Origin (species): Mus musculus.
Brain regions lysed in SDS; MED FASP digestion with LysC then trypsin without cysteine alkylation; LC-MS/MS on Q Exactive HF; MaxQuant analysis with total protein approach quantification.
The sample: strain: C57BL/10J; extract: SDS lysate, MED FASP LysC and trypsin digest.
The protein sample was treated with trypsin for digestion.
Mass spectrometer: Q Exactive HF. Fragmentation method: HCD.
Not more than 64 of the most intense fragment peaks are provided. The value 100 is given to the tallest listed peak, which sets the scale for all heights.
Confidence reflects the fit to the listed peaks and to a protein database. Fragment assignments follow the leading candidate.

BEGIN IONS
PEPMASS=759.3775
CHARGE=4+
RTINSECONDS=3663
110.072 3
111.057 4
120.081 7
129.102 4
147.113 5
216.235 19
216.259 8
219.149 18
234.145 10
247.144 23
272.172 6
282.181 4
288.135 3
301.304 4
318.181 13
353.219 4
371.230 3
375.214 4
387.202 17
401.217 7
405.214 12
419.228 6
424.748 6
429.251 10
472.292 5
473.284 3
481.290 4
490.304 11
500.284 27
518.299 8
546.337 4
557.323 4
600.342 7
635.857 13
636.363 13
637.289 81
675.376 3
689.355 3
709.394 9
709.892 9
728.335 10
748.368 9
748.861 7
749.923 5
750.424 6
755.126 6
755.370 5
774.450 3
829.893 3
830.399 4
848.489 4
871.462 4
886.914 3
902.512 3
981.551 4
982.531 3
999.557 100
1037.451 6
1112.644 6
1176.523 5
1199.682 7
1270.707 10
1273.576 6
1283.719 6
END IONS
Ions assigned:
272.17 y2
401.22 y3
748.37 y14++
829.89 y15++
886.91 y16++
375.21 b6++
848.49 b7
424.75 b7++
481.29 b8++
755.13 precursor-NH3++++
110.07 Imm-H
755.37 precursor-NH3++++ isotope
830.40 y15++ isotope
Best hit: HGIRWVVIGDENYGEGSSREHAALEPR, highly likely
Modified residues: none; Elemental formula: C131H200N42O42; Calculated mass: 3033.4805 Da; Precursor mass error: +0.1 ppm; Matched intensity: 10%; Bonds covered: 8 of 26; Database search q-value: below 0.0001; Species: Mus musculus; Measured neutral mass: 3033.481 Da; Order taken from the database: H1-V6, G9-E11, G14-L24, P26-R27
Probable co-eluting peptide: VFASLPQVERGVSK, 2+, precursor 758.93. Ions: y1 147.11, y2 234.15, b2 247.14, b3 318.18, b4 405.21, b5 518.30, y5 546.34, y6 675.38, y7 774.45, y9 999.56, y10 1112.64, y11 1199.68, y12 1270.71, b12 1283.72